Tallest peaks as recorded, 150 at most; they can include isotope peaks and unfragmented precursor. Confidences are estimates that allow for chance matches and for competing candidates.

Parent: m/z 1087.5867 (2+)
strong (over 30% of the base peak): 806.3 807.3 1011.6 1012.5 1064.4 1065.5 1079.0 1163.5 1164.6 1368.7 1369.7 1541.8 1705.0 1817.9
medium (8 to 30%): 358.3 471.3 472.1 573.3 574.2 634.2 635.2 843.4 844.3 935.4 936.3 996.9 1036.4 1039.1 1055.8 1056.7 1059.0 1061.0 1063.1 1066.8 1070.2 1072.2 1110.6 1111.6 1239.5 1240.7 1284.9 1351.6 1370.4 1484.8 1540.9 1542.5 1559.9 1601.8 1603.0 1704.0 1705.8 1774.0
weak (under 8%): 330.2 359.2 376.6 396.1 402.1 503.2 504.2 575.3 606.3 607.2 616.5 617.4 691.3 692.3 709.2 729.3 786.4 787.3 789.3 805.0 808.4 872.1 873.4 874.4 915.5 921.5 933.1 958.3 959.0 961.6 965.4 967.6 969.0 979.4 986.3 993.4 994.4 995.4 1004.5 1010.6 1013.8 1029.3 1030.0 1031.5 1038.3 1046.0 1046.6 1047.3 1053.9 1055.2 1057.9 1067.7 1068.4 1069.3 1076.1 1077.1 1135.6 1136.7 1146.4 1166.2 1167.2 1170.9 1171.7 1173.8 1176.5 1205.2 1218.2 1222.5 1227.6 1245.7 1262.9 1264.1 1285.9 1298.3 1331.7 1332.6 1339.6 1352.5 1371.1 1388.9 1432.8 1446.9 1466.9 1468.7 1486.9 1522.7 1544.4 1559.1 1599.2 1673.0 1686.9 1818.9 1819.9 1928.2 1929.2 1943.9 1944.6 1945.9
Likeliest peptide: (tmt)-QLYGDEEVPAGGIITGIGR (confidence 0.99)
Mods: a TMT 6/10/11-plex tag on the N-terminus; Monoisotopic mass: 2173.1582 Da; Mass error: +0.3 ppm; Matched intensity: 32%; Bonds covered: 11 of 18; Precursor neutral mass: 2173.159 Da; Peptide ends: one end was not made by the enzyme; Residues the ladder does not order: P9-A10, G12-I14, T15-R19
Fragment ions: 1011.6 y_11 | 806.3 b_5 | 1163.5 b_8 | 1064.4 b_7 | 1368.7 y_14 | 471.3 b_2 | 358.3 b_1 | 1110.6 y_12 | 634.2 b_3 | 935.4 b_6 | 1540.9 y_16 or b_13-H2O | 843.4 y_9 | 1351.6 y_14-NH3 | 936.3 b_6 isotope | 472.1 b_2 isotope | 1036.4 a_7 | 844.3 y_9 isotope | 635.2 b_3 isotope | 330.2 a_1 | 606.3 a_3 | 691.3 b_4 | 1047.3 b_7-NH3 | 786.4 y_8 | 503.2 y_5 | 617.4 b_3-NH3 | 1135.6 a_8 | 1352.5 y_14-NH3 isotope | 1331.7 b_10 | 359.2 b_1 isotope | 789.3 b_5-NH3 | 1522.7 y_16-H2O | 787.3 y_8 isotope

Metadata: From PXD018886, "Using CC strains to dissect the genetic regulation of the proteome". Source organism: Mus musculus. Sample details: material: liver; strain: Collaborative Cross inbred strains (mixed); mixed: 10 Collaborative Cross mice of both sexes plus pooled reference channel. Protein digestion was performed with trypsin. Spectra from Orbitrap Fusion Lumos, fragmentation method CID. Fragments were measured at unit resolution, so match them within 0.5 m/z.